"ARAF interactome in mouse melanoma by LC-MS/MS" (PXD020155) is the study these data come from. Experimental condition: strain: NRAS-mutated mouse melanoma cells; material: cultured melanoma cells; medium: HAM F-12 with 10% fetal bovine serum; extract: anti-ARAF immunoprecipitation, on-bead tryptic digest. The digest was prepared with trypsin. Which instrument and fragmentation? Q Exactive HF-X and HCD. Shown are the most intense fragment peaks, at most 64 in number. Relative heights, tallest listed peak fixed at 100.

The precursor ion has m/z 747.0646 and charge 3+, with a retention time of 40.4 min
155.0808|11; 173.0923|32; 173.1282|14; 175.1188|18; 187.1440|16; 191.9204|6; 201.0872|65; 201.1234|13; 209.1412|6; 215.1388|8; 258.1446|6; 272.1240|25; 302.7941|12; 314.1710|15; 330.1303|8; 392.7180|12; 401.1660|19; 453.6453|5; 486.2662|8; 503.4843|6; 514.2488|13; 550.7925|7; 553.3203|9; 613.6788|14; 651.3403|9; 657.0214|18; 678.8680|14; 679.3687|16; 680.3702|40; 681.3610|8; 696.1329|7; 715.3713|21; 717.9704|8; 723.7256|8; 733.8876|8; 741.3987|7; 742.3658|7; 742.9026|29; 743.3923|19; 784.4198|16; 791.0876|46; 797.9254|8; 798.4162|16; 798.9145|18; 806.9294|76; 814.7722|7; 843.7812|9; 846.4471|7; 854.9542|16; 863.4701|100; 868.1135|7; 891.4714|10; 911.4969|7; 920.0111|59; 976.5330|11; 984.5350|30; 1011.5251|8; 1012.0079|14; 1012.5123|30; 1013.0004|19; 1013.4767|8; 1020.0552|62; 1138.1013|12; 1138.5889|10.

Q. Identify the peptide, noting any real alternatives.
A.
* AEAELLQQQKELAQEQARR [99%]

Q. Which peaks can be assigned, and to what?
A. {"173.0923": "a2", "175.1188": "y1", "201.0872": "b2", "258.1446": "int. KE", "272.1240": "b3", "314.1710": "int. AEL", "330.1303": "int. EAE", "401.1660": "b4", "486.2662": "y8^2", "514.2488": "b5", "550.7925": "y9^2", "678.8680": "y11^2", "679.3687": "y11^2 M+1", "680.3702": "y17^3", "733.8876": "y12-18^2", "742.9026": "y12^2", "797.9254": "y13-18^2", "798.4162": "y13-17^2", "798.9145": "y13-17^2 M+1", "806.9294": "y13^2", "854.9542": "y14-17^2", "863.4701": "y14^2", "911.4969": "y15-17^2", "920.0111": "y15^2", "984.5350": "y16^2", "1020.0552": "y17^2"}